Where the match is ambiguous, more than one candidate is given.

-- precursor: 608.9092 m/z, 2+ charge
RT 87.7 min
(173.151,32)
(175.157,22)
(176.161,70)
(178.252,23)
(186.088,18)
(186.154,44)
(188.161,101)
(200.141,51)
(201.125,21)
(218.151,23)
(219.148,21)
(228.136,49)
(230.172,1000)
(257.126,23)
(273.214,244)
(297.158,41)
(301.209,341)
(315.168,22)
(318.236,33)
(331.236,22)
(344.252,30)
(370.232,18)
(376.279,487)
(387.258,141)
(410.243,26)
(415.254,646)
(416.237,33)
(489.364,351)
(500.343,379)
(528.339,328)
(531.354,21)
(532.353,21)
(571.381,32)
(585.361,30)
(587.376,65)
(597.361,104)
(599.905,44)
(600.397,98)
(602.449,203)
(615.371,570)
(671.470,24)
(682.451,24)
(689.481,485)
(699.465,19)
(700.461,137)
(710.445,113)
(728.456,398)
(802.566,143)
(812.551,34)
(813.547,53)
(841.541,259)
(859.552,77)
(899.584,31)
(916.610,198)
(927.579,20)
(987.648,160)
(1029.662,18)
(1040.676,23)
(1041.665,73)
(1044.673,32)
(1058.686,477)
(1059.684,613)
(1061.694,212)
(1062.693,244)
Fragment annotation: internal NI-28 = 200.141, internal IS = 201.125, internal NI = 228.136, cleaved tag = 230.172, a1 = 273.214, internal NIS-18 = 297.158, b1 = 301.209, internal NIS = 315.168, y1 = 376.279, a2 = 387.258, b2 = 415.254, y2 = 489.364, a3 = 500.343, b3 = 528.339, a4 = 587.376, b4-18 = 597.361, precursor-18(2+) = 599.905, precursor-17(2+) = 600.397, y3 = 602.449, b4 = 615.371, y4-18 = 671.470, y4 = 689.481, a5 = 700.461, b5-18 = 710.445, b5 = 728.456, y5 = 802.566, a6 = 813.547, b6 = 841.541, y6-17 = 899.584, y6 = 916.610
Best match: (tmt)-ANISLLK(tmt) (prob. 65%); alternatively (tmt)-ANLSILK(tmt) (prob. 35%)
Measured neutral mass: 1215.804 Da

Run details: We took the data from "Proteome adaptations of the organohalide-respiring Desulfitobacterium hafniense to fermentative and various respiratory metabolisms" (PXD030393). Species of origin: Desulfitobacterium hafniense DCB-2. The sample: strain: DCB-2; material: cells; extract: OFF-Gel peptide fraction; fraction: 12. Digested with trypsin. Peptides were fragmented with HCD and the spectra were recorded on Orbitrap Fusion Lumos.